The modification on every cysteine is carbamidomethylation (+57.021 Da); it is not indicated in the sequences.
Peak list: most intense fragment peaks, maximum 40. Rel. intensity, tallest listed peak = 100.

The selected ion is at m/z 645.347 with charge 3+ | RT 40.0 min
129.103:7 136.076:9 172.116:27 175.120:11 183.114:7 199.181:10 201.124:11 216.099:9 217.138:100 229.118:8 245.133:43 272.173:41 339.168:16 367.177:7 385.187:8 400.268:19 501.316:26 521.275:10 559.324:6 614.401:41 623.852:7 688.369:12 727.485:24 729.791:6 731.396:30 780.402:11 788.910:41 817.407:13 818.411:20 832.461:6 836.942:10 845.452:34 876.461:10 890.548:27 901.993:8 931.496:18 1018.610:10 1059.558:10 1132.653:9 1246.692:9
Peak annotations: 136.076 (imm. Y); 175.120 (y1); 201.124 (internal ID-CO); 216.099 (internal SQ); 217.138 (a2); 229.118 (internal ID); 245.133 (b2); 272.173 (y2); 400.268 (y3); 501.316 (y4); 614.401 (y5); 623.852 (y10^2+); 727.485 (y6); 731.396 (y12^2+); 780.402 (y13-NH3^2+); 788.910 (y13^2+); 836.942 (y14-NH3^2+); 845.452 (y14^2+); 890.548 (y7); 901.993 (y15^2+); 1018.610 (y8); 1132.653 (y9); 1246.692 (y10)
Likeliest peptide: MLIDSQNNQYILTKPR
Assignment confidence: very strong, 99%
Formula: C84H140N24O26S | Calculated mass: 1933.0091 Da | Protein: Transmembrane and coiled-coil domain-containing protein 3 (TMCO3, Q6UWJ1) | Location: 244-259 | Measured neutral mass: 1933.019 Da | Order not fixed by the main ion series: S5-Q6

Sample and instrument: Species of origin: Homo sapiens. The fragments were produced by HCD.